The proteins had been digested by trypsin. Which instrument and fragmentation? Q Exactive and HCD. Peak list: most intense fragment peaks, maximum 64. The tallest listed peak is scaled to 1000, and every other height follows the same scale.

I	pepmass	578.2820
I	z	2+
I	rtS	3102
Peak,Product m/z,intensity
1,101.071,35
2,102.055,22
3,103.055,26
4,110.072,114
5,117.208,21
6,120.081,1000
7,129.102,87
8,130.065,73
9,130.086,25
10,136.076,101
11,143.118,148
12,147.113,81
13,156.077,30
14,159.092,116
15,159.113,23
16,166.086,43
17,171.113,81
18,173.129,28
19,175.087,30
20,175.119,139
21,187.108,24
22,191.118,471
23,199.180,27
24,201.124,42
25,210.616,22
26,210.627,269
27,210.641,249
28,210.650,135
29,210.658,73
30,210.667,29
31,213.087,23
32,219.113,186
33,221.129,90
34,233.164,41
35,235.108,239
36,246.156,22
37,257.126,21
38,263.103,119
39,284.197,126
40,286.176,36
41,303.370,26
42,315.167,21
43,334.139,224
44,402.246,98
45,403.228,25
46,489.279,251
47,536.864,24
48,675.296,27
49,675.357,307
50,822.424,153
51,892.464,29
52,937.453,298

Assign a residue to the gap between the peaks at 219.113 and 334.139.
The gap amounts to 115.026; the matching residue is aspartate (D) at residue mass 115.027.

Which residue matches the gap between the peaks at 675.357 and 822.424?
For a gap of 147.067, the match is phenylalanine (F), with residue mass 147.068.

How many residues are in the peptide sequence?
Number of residues: 10.

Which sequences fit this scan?
1. AFDFWSGVAR (99%)

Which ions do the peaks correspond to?
175.119 y1
246.156 y2
402.246 y4
489.279 y5
675.357 y6
822.424 y7
937.453 y8
219.113 b2
334.139 b3
191.118 a2
143.118 int. VA-CO
171.113 int. VA
235.108 int. FD-CO
263.103 int. FD
315.167 int. SGVA
120.081 F immonium
159.092 W immonium